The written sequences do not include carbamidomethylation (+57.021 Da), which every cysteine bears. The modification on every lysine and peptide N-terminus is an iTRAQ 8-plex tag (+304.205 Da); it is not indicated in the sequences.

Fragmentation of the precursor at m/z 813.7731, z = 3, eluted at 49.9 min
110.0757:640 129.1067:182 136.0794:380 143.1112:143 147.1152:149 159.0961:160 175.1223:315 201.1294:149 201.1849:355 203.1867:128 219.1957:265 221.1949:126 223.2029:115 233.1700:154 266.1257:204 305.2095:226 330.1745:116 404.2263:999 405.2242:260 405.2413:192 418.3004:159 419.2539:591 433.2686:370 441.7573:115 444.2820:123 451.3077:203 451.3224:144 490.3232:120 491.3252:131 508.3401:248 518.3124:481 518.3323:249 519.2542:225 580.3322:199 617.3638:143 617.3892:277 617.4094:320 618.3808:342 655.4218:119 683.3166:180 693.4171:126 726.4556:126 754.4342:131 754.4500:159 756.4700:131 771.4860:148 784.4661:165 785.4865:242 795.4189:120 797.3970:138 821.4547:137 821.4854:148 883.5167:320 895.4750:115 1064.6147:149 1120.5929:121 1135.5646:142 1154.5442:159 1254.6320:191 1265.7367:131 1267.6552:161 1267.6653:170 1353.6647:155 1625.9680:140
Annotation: 451.3224 y1 +K, 508.3401 y2 +G, 784.4661 y4 +EF, 433.2686 b1 +Q, 580.3322 b2 +F, 693.4171 b3 +L, 821.4854 b4 +Q, 1120.5929 b7 +GQN, 1267.6653 b8 +F, 490.3232 y2-H2O, 895.4750 y5-NH3, 305.2095 cleaved tag
Best candidate: QFLQGQNFFLQEFGK [90%]
Mods: only the fixed ones; Chemical formula: C101[13C]14H171N27[15N]2O29; Calculated mass: 2438.3208 Da; Matched intensity: 16%; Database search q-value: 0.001; Source protein: Mannosidase alpha class 2C member 1 (MAN2C1, A0ABI7ZXG2); Location: 348-362; Order not shown by the fragments: G5-N7, F9-Q11, E12-F13

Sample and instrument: Sample species: Felis catus. Recorded for this sample: time: 7 days post-infection. The proteins had been digested by trypsin. The peptides were measured on TripleTOF 5600.